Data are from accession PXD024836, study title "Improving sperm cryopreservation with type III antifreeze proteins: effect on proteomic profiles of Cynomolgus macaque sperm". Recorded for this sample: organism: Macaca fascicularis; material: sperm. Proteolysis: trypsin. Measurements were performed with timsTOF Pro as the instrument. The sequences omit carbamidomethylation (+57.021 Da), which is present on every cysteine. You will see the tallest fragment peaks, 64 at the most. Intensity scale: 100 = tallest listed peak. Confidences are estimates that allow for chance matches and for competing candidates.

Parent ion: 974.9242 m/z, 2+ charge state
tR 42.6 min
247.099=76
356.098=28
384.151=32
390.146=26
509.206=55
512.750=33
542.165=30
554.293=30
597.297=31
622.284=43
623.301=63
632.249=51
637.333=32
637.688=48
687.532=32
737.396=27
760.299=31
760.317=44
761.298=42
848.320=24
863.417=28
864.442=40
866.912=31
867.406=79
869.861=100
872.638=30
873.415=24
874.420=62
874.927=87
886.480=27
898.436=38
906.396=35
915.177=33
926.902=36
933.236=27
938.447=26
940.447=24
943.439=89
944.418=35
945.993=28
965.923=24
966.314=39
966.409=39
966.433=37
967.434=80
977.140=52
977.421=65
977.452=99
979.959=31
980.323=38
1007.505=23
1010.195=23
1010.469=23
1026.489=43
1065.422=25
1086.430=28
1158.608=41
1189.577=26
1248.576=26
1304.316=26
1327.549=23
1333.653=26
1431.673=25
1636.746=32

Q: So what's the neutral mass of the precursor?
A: Applying (m/z − 1.00728) × 2 yields 1947.834 Da.

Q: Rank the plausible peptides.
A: PLCM[Oxidation]NQYYQILSSCR - secure

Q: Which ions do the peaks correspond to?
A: 869.861: y(13)(2+); 509.206: y(4); 632.249: b(5); 760.317: b(6); 622.284: y(5); 1026.489: y(8); 966.433: p-NH3(2+); 1086.430: b(8); 1189.577: y(9); 1431.673: y(11); 965.923: p-H2O(2+); 1327.549: b(10)

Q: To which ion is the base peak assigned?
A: That peak, m/z 869.861, is y(13)(2+): the last 13 residues (CMNQYYQILSSCR), charge 2+.

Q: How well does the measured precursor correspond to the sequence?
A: The m/z should be 974.9393 in theory, so the error is -15.5 ppm.

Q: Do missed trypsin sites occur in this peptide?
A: No, none.

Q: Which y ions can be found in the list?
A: y4, y5, y8, y9, y11 and y13.